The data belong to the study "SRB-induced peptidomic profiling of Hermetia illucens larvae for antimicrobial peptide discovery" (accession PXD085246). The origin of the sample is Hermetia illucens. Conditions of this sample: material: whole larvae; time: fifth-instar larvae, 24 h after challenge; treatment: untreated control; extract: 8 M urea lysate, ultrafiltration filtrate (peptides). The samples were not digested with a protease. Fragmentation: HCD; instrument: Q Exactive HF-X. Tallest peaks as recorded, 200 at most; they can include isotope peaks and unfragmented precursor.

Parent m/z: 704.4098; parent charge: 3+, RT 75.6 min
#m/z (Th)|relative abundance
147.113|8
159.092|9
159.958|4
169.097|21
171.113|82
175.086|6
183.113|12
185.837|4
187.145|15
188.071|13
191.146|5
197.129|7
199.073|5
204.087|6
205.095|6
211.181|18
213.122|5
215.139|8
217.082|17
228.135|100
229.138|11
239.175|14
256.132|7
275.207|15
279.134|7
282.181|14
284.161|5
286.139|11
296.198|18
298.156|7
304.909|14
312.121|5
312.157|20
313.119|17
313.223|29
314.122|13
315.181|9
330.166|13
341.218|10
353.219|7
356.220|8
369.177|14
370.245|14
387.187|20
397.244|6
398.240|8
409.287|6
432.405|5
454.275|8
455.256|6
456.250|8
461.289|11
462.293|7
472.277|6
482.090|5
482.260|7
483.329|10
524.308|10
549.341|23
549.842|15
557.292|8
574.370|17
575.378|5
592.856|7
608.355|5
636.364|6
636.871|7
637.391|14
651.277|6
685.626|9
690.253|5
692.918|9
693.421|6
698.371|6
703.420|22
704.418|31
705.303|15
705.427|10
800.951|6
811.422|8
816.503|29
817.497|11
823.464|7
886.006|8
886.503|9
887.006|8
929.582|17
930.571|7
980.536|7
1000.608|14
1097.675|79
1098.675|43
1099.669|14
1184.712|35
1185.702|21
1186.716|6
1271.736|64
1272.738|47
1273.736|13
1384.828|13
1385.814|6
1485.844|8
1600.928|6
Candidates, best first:
* GLGLGLDTLSSPALIELWKK - very strong
Monoisotopic mass: 2110.2038 Da
Bonds covered: 16 of 19
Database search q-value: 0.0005
Precursor neutral mass: 2110.208 Da
Marked peaks: 147.113 y1+; 275.207 y2+; 461.289 y3+; 574.370 y4+; 816.503 y6+; 929.582 y7+; 1000.608 y8+; 1097.675 y9+; 549.341 y9++; 1184.712 y10+; 592.856 y10++; 1271.736 y11+; 636.364 y11++; 1384.828 y12+; 692.918 y12++; 800.951 y14++; 886.006 y16++; 171.113 b2+; 228.135 b3+; 341.218 b4+; 398.240 b5+; 313.223 a4+; 370.245 a5+; 169.097 PA internal; 187.145 TL-CO internal; 197.129 TL-H2O internal; 199.073 DT-H2O internal; 215.139 TL internal; 217.082 DT internal; 256.132 SPA internal; 282.181 PAL internal; 286.139 GLD internal; 312.157 LDT-H2O internal; 315.181 WK internal; 330.166 LDT internal; 356.220 LIE internal; 387.187 GLDT internal; 524.308 PALIE internal; 637.391 PALIEL internal; 159.092 imm(W); 229.138 b3+ isotope; 549.842 y9++ isotope; 575.378 y4+ isotope; 636.871 y11++ isotope; 693.421 y12++ isotope; 886.503 y16++ isotope; 887.006 y16++ 2nd isotope; 1098.675 y9+ isotope; 1099.669 y9+ 2nd isotope; 1272.738 y11+ isotope; 1273.736 y11+ 2nd isotope